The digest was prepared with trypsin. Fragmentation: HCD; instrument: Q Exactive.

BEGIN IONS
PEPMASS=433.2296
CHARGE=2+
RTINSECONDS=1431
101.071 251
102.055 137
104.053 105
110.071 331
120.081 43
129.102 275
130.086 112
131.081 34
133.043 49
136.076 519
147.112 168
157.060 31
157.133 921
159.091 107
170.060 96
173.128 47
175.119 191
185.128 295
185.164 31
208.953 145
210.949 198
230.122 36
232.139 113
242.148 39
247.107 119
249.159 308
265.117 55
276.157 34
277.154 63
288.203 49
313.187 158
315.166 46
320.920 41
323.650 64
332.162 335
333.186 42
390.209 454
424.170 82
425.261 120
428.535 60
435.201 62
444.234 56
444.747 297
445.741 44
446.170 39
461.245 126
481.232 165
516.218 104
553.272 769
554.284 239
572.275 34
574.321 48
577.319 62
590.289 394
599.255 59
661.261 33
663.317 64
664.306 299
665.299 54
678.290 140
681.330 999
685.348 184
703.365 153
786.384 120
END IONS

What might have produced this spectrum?
AIQYGTGR 99%

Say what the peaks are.
175.119 = y1, 232.139 = y2, 333.186 = y3, 390.209 = y4, 553.272 = y5, 681.330 = y6, 185.128 = b2, 313.187 = b3, 663.317 = y6-H2O, 664.306 = y6-NH3, 332.162 = y6-H2O++, 157.133 = a2, 242.148 = int. IQ, 101.071 = imm. Q, 136.076 = imm. Y